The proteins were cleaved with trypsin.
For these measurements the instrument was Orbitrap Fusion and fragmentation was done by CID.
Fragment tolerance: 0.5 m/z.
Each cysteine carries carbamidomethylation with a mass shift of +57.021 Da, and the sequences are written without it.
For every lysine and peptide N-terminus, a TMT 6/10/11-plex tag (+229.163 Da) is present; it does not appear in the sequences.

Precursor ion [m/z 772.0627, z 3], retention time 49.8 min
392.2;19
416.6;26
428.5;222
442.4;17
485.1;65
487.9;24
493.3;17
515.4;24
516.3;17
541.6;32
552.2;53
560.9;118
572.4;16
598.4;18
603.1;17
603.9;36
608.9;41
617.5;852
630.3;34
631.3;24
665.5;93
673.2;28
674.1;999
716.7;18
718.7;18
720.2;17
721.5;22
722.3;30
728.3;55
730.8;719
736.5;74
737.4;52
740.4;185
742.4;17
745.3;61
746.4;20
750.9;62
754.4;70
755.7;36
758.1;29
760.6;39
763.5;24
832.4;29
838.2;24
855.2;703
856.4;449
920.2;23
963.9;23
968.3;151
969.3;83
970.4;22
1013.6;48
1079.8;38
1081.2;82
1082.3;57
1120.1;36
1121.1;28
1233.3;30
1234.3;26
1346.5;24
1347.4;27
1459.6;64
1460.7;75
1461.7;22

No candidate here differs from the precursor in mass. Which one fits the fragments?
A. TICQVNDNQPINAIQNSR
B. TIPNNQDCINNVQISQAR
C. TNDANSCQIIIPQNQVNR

(C)

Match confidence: confident
Assigned peaks: 428.5 [y7++], 560.9 [b8++], 617.5 [b9++], 630.3 [y5], 665.5 [b10-NH3++], 674.1 [b10++], 730.8 [b11++], 745.3 [b5], 746.4 [b5 isotope], 758.1 [y6], 832.4 [b6], 838.2 [y7-NH3], 855.2 [y7], 856.4 [y7 isotope], 963.9 [b15++], 968.3 [y8], 969.3 [y8 isotope], 1081.2 [y9], 1082.3 [y9 isotope], 1120.1 [b8], 1121.1 [b8 isotope], 1233.3 [b9], 1234.3 [b9 isotope], 1346.5 [b10], 1459.6 [b11]